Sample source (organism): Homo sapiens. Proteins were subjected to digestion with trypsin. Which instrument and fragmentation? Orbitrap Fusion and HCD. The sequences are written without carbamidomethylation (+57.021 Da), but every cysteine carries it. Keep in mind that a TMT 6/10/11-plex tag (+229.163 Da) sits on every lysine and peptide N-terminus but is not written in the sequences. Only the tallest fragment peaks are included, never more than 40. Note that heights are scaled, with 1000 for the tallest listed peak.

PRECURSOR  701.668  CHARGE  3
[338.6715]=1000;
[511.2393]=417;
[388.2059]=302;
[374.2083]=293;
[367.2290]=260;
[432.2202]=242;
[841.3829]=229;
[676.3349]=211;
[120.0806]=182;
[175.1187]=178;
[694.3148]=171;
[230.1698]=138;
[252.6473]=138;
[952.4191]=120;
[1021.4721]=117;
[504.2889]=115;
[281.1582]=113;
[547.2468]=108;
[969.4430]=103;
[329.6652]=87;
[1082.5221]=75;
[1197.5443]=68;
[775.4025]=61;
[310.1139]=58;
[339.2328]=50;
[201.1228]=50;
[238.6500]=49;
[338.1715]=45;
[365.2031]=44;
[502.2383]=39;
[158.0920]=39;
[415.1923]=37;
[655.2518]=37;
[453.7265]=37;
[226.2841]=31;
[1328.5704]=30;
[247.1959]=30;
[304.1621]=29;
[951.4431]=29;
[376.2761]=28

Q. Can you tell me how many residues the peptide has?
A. Number of residues: 15.

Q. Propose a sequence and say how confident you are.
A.
* HHGDVMDLQFFDQER | near certain

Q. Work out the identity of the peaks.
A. imm F at 120.0806 | y1-NH3 at 158.0920 | y1 at 175.1187 | whole tag at 230.1698 | b2++ at 252.6473 | b3++ at 281.1582 | y2 at 304.1621 | internal-HGD at 310.1139 | b4-H2O++ at 329.6652 | b4++ at 338.6715 | a1 at 339.2328 | b1 at 367.2290 | b5++ at 388.2059 | y3-NH3 at 415.1923 | y3 at 432.2202 | b6++ at 453.7265 | b7-H2O++ at 502.2383 | b2 at 504.2889 | b7++ at 511.2393 | y4 at 547.2468 | b4 at 676.3349 | y5 at 694.3148 | b5 at 775.4025 | y6 at 841.3829 | y7-NH3 at 952.4191 | y7 at 969.4430 | b7 at 1021.4721 | y8 at 1082.5221 | y9 at 1197.5443

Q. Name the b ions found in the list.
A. b1, b2, b3, b4, b5, b6 and b7.

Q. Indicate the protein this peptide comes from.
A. Nucleoporin Nup43 (NUP43, Q8NFH3), residues 73 to 87.